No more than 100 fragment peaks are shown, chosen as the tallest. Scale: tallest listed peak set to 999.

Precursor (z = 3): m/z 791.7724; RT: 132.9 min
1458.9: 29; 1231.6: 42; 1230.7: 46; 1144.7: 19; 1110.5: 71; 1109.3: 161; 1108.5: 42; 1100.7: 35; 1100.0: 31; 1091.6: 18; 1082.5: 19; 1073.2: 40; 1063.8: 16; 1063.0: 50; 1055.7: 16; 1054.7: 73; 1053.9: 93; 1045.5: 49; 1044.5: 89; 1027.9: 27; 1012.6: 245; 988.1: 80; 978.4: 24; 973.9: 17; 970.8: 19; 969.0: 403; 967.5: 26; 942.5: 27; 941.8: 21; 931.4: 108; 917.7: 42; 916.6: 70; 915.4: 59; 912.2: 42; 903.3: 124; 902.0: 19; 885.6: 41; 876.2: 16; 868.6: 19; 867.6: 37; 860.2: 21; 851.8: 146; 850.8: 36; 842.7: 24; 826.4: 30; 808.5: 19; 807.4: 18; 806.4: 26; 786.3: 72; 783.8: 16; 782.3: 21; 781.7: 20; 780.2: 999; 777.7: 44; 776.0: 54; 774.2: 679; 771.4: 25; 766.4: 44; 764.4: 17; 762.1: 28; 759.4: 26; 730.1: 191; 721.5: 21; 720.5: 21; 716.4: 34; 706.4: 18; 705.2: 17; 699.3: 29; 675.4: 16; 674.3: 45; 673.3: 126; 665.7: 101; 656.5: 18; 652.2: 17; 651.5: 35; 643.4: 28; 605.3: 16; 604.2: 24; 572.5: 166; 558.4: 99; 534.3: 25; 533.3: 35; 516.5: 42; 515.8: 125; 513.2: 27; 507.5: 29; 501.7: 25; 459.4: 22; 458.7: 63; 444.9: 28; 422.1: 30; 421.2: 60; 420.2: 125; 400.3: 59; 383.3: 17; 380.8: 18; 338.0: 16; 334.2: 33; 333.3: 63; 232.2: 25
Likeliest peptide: [TMT6plex]-SK[TMT6plex]LENLWEELC[Carbamidomethyl]IPQR, probability 0.99
Modifications: a TMT 6/10/11-plex tag on the N-terminus, a TMT 6/10/11-plex tag on K2 and carbamidomethylation on C11
Chemical formula: C100[13C]8H175N25[15N]2O30S
Calculated mass: 2372.2928 Da
Mass error: +1.1 ppm
Bonds covered: 8 of 14
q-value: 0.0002
Organism: Paratrimastix pyriformis
Order taken from the database: S1-E4, E9-L10, P13-R15
Ions assigned: {"400.3": "y3", "513.2": "y4", "515.8": "b5 2+", "572.5": "b6 2+", "665.7": "b7 2+", "673.3": "y5", "730.1": "b8 2+", "915.4": "y7", "916.6": "b4", "917.7": "b4 isotope", "931.4": "b11 2+", "1012.6": "b5-H2O", "1044.5": "y8", "1045.5": "y8 isotope", "1230.7": "y9", "1231.6": "y9 isotope", "1458.9": "b8"}

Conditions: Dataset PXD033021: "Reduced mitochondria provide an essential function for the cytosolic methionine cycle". Sample origin: Paratrimastix pyriformis. Conditions of this sample: material: cells; tmt channels: differential centrifugation subcellular fractions (LOPIT). Protein digestion was performed with trypsin. Instrument: Orbitrap Fusion; fragmentation: CID. The fragment scans are low resolution (about ±0.5 m/z).